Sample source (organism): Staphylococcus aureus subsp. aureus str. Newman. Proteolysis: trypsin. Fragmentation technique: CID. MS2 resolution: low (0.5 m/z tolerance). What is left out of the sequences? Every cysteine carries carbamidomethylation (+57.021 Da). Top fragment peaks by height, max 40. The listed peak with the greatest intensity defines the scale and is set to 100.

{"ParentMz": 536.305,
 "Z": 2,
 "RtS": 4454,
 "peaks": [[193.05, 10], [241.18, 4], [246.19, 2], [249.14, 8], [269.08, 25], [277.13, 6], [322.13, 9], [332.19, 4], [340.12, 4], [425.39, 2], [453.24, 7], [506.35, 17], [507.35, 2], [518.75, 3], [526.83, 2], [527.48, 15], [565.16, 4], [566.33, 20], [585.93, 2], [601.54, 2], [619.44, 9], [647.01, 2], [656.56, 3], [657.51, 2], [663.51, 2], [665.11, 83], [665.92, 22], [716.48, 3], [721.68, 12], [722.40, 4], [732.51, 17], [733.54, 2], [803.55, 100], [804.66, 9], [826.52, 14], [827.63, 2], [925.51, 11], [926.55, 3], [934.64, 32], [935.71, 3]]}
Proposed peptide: HMALLPYVK
Confidence: firm
Next best: n/a
Modified residues: none | Calculated mass: 1070.5947 Da | Share of listed intensity explained: 65% | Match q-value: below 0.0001 | Source protein: Small ribosomal subunit protein bS18 (rpsR, A6QE49) | Stretches of unproven order: none
Peak identities:
241.18  a2
246.19  y2
269.08  b2
322.13  b3-H2O
332.19  b6 2+
340.12  b3
453.24  b4
506.35  y4
507.35  y4 M+1
527.48  precursor-H2O 2+
566.33  b5
619.44  y5
732.51  y6
733.54  y6 M+1
803.55  y7
804.66  y7 M+1
826.52  b7
827.63  b7 M+1
925.51  b8
926.55  b8 M+1
934.64  y8
935.71  y8 M+1